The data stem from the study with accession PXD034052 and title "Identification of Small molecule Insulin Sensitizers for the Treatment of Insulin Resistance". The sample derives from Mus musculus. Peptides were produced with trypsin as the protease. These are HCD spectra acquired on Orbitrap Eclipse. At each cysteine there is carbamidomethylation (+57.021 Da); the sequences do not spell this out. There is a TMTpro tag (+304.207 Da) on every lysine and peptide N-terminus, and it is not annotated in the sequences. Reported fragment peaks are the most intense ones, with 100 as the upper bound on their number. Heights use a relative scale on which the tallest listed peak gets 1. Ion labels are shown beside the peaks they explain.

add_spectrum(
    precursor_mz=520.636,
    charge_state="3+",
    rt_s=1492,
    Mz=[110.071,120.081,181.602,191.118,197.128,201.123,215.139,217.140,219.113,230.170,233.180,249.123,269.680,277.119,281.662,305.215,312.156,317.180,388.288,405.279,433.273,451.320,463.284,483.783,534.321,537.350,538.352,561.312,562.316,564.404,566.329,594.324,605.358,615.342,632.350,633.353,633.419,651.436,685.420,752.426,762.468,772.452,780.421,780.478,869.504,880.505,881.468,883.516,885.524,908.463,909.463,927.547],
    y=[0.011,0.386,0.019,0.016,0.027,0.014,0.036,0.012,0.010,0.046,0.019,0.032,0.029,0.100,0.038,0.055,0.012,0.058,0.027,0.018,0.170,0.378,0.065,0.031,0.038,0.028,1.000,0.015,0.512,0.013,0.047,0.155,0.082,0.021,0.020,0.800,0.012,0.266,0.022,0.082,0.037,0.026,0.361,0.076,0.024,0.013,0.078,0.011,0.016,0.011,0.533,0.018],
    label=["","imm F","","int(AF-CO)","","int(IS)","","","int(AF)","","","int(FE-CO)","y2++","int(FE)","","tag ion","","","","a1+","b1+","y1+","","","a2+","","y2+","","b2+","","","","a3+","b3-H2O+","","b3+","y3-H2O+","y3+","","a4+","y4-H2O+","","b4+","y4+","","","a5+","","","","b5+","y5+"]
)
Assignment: QEAFEISK - high, 99%
Elemental formula: C58[13C]14H116N12[15N]4O21; Calculated mass: 1558.8852 Da; Matched intensity: 86%; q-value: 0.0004